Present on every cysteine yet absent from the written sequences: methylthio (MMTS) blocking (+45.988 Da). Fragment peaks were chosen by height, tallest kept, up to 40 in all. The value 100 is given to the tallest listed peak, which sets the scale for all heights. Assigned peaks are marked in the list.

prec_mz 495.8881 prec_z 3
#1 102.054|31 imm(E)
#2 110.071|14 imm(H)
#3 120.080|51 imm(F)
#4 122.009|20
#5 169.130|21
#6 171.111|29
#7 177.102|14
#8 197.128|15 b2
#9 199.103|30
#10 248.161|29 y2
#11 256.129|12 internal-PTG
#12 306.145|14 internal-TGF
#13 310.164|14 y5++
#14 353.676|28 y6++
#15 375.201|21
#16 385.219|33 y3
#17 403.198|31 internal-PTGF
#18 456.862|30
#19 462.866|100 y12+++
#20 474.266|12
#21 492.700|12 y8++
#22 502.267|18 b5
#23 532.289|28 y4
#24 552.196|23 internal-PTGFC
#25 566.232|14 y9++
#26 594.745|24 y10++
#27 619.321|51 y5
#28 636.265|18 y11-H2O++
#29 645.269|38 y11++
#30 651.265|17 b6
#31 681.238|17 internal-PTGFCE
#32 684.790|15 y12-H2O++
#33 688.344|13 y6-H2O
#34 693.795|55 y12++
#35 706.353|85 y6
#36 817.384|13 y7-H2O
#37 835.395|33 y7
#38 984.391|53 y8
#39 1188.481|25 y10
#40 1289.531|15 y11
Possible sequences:
1) VPTGFCESSFHTK | firm, 99%
Modified residues: only the fixed ones
Calculated mass: 1484.6428 Da
Cleavages seen: 11 of 12
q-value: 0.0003
Precursor neutral mass: 1484.642 Da
Order taken from the database: T12-K13

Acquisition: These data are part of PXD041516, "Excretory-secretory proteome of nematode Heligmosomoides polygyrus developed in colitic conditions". The sample comes from Heligmosomoides polygyrus bakeri. The study compares the excretory-secretory proteins of Heligmosomoides polygyrus bakeri fourth-stage larvae, males and females, that developed in mice with dextran sulphate sodium-induced colitis or in untreated control mice. Larvae were collected six days after infection, cultured by sex, and their secreted proteins identified by LC-MS/MS. Sample conditions: material: excretory-secretory products; time: L4 stage (6 days post infection). Peptides were generated by digestion with trypsin. The peptides were measured on LTQ Orbitrap Elite.